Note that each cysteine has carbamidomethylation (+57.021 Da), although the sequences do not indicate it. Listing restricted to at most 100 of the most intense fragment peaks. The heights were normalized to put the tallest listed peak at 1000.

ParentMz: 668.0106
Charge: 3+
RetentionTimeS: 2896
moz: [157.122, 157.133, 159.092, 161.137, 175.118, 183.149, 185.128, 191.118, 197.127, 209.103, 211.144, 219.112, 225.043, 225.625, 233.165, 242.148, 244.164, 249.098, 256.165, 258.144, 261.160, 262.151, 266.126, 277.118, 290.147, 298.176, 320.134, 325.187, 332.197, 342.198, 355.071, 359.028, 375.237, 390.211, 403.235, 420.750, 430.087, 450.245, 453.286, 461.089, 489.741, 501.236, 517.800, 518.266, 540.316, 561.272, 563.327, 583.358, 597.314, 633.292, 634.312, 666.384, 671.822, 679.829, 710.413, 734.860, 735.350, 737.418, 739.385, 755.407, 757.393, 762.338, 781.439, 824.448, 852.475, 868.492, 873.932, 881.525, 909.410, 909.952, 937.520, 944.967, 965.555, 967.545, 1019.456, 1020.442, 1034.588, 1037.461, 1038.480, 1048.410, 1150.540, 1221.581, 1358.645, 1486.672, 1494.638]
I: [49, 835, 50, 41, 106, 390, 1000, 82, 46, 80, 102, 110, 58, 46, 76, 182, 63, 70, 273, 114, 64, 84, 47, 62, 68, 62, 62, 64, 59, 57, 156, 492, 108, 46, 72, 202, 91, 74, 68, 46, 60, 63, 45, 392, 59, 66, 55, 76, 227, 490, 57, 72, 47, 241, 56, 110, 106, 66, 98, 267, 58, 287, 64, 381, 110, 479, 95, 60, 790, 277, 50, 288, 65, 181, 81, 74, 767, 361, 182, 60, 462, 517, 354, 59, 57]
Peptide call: IAAFIQHALQFEDQQSR
Probability: 0.99
Mods: none
Elemental formula: C89H136N26O27
Mass error: +1.6 ppm
Backbone bonds with an ion: 15 of 16
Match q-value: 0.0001
Protein: Phospholipase/carboxylesterase (TGGT1_254690, A0A125YUU0)
Precursor neutral mass: 2001.010 Da
Annotated peaks: 157.133 = a2; 175.118 = y1; 185.128 = b2; 191.118 = AF-CO internal; 209.103 = HA internal; 219.112 = AF internal; 233.165 = FI-CO internal; 242.148 = IQ internal; 256.165 = b3; 261.160 = FI internal; 262.151 = y2; 266.126 = QH internal; 277.118 = FE internal; 290.147 = AAF internal; 332.197 = AFI internal; 375.237 = a4; 390.211 = y3; 403.235 = b4; 450.245 = IQHA internal; 501.236 = y4-NH3; 518.266 = y4; 633.292 = y5; 679.829 = y11^2; 734.860 = y12-H2O^2; 735.350 = y12-NH3^2; 762.338 = y6; 781.439 = b7; 852.475 = b8; 873.932 = y14^2; 909.410 = y7; 944.967 = y16^2; 965.555 = b9; 1019.456 = y8-H2O; 1020.442 = y8-NH3; 1037.461 = y8; 1150.540 = y9; 1221.581 = y10; 1358.645 = y11

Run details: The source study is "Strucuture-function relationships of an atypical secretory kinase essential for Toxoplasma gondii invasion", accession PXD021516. The sample under study is from Toxoplasma gondii GT1. RON4 immunoprecipitate run into SDS-PAGE gel, in-gel trypsin digestion, nanoLC (Easy nLC 1000, C18) on Q Exactive Plus Orbitrap. Digestion was done with trypsin. Spectra from Q Exactive Plus.